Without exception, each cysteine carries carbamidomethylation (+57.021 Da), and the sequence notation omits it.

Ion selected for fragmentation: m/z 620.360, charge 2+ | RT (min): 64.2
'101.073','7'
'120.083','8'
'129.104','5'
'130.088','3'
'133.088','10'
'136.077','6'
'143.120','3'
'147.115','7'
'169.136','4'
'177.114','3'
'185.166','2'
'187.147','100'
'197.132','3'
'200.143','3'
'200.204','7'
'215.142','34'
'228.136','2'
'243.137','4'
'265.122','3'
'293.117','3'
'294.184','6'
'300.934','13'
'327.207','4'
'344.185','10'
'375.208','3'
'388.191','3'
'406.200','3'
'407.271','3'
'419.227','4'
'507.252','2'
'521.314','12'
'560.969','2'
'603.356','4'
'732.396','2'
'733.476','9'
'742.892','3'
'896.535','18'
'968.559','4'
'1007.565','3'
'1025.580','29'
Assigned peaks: 147.115 (y1), 294.184 (y2), 407.271 (y3), 521.314 (y4), 733.476 (y6), 896.535 (y7), 1025.580 (y8), 215.142 (b2), 344.185 (b3), 507.252 (b4), 129.104 (y1-H2O), 130.088 (y1-NH3), 603.356 (y5-NH3), 1007.565 (y8-H2O), 197.132 (b2-H2O), 187.147 (a2), 200.143 (int(NL-CO)), 228.136 (int(NL)), 243.137 (int(LE)), 265.122 (int(EY-CO)), 293.117 (int(EY)), 327.207 (int(LVN)), 375.208 (int(NLF)), 388.191 (int(LEY-H2O)), 406.200 (int(LEY)), 120.083 (imm(F)), 136.077 (imm(Y))
Candidates:
1) TLEYLVNLFK, very high, 99%
Modifications: none | Chemical formula: C60H94N12O16 | Calculated monoisotopic mass: 1238.6911 Da | Matched intensity: 82% | Backbone bonds with an ion: 7 of 9 | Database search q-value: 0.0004 | From protein: Hypoxanthine phosphoribosyltransferase (hpt, A0A2R8A3R4) | Protein positions: 106-115

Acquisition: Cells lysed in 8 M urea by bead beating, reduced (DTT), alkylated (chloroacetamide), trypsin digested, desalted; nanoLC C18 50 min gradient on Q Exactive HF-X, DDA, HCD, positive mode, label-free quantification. Protease: trypsin. Instrument: Q Exactive HF-X; fragmentation: HCD.